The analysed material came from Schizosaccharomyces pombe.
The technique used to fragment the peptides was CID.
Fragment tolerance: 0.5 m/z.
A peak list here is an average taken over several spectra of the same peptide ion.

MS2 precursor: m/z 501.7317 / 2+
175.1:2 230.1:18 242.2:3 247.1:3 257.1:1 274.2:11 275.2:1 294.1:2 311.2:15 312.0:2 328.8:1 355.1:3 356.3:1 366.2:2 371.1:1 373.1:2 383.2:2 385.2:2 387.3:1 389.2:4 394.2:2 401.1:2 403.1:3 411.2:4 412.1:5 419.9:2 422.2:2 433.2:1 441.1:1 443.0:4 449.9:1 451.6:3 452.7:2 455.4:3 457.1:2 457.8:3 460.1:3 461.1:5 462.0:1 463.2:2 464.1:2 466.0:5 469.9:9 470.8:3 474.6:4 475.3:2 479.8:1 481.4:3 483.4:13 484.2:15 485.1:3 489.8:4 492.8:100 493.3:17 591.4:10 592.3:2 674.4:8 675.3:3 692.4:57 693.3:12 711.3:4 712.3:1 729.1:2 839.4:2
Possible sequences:
- YM(+15.99)TSTEVR (very strong)
Chemical formula: C41H67N11O16S
Monoisotopic mass: 1001.4488 Da
Bonds covered: 4 of 7
Protein's organism: Schizosaccharomyces pombe
Order taken from the database: Y1-M2, S4-T5, V7-R8
Marked peaks:
| m/z | ion |
|---|---|
| 274.2 | y_2 |
| 311.2 | b_2 |
| 394.2 | b_3-18 |
| 403.1 | y_3 |
| 412.1 | b_3 |
| 492.8 | precursor-18^2 |
| 591.4 | y_5 |
| 592.3 | y_5 13C |
| 674.4 | y_6-18 |
| 692.4 | y_6 |
| 693.3 | y_6 13C |
| 711.3 | b_6-18 |
| 712.3 | b_6-18 13C |